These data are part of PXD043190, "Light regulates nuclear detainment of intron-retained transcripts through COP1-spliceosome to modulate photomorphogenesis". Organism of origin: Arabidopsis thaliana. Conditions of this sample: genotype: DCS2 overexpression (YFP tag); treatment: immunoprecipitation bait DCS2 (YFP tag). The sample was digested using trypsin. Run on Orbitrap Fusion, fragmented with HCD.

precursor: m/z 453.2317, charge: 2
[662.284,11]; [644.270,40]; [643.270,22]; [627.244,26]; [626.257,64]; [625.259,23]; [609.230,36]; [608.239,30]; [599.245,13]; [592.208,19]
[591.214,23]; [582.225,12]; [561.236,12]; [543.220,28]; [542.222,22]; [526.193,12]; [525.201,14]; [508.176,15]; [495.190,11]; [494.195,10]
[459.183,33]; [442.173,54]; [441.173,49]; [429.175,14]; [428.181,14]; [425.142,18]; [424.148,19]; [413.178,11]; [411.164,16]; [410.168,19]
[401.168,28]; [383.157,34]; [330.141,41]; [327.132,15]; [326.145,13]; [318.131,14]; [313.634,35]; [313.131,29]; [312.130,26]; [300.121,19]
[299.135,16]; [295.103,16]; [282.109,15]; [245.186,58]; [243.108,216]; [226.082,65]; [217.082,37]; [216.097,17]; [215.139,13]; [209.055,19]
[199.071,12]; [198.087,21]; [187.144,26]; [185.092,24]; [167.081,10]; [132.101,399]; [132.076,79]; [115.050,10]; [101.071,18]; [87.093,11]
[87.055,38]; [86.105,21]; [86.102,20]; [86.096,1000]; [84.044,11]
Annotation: 132.10 [y_1 +L]; 245.19 [y_2 +L]; 243.11 [b_2 +NQ]; 330.14 [b_3 +S]; 459.18 [b_4 +E]; 226.08 [b_2-NH3]; 312.13 [b_3-H2O]; 441.17 [b_4-H2O]; 542.22 [b_5-H2O]; 643.27 [b_6-H2O]; 87.06 [a_1]; 187.14 [int TL-CO]; 198.09 [int QS-H2O]; 199.07 [int SE-H2O]; 215.14 [int TL]; 216.10 [int QS]; 217.08 [int SE]; 300.12 [int SET-H2O]; 318.13 [int SET]; 84.04 [imm(E-H2O)]; 86.10 [imm(L/I)]; 101.07 [imm(Q)]
Best match: NQSETTLL
Assignment confidence: firm
Competing matches: nothing close
Modifications: none
Calculated mass: 904.4502 Da
Intensity explained: 69%
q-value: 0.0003
Observed mass: 904.449 Da
Residues the ladder does not order: N1-Q2